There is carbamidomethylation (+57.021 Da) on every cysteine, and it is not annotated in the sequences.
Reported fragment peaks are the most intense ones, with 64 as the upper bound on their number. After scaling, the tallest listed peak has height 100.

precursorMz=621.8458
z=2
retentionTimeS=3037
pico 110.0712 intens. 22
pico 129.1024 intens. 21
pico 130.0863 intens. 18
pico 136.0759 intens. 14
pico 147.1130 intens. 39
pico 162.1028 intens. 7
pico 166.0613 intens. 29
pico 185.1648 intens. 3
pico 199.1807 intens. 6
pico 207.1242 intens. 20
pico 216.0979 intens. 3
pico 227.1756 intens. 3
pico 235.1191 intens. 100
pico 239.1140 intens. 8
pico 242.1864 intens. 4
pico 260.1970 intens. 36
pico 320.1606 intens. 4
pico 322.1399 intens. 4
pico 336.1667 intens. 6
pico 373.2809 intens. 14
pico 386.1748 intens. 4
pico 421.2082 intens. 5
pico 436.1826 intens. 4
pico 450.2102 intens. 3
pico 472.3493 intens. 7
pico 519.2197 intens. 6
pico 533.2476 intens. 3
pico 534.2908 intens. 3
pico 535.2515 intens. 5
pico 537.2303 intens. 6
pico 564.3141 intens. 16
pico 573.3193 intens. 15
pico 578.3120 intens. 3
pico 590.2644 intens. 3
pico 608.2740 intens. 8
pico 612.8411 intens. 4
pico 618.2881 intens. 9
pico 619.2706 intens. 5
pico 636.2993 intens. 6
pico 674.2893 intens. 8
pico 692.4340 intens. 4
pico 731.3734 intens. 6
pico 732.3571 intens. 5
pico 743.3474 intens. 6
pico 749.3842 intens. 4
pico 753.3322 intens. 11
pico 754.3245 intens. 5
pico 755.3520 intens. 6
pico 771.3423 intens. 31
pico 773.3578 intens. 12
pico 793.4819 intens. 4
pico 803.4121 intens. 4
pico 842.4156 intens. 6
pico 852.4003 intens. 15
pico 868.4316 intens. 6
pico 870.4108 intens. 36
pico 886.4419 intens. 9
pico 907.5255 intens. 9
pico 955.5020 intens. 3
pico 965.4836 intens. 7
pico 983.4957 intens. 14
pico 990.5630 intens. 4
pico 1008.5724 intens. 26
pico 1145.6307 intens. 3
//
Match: PHTNTGYVIIK
How sure: near certain, 99%
Mods: none
Chemical formula: C57H91N15O16
Calculated monoisotopic mass: 1241.6768 Da
Explained intensity: 80%
Bond coverage: 10 of 10
From protein: Cadherin-17 (CDH17, Q12864)
Observed mass: 1241.677 Da
Stretches of unproven order: none
Annotated peaks:
H immonium	110.0712
y1-H2O	129.1024
y1-NH3	130.0863
Y immonium	136.0759
y1	147.1130
int(II-CO)	199.1807
a2	207.1242
int(TN)	216.0979
int(II)	227.1756
b2	235.1191
int(HT)	239.1140
y2-H2O	242.1864
y2	260.1970
int(GYV)	320.1606
int(TGY)	322.1399
b3	336.1667
y3	373.2809
b7++	386.1748
int(TGYV)	421.2082
int(NTGY)	436.1826
b4	450.2102
y4	472.3493
b5-H2O	533.2476
y10-H2O++	564.3141
y10++	573.3193
b6-H2O	590.2644
b6	608.2740
precursor-H2O++	612.8411
y6	692.4340
a7	743.3474
b7-H2O	753.3322
b7	771.3423
y7	793.4819
a8	842.4156
b8-H2O	852.4003
b8	870.4108
y8	907.5255
a9	955.5020
b9-H2O	965.4836
b9	983.4957
y9-H2O	990.5630
y9	1008.5724
y10	1145.6307

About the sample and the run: The sample originates from Homo sapiens. Recorded for this sample: clinical group: histologically normal; time: adult; material: colon; extract: basic reversed-phase peptide fractionation; method: basic reversed-phase fractionation, LTQ Orbitrap Elite; fraction: 11. Fragmentation type: HCD.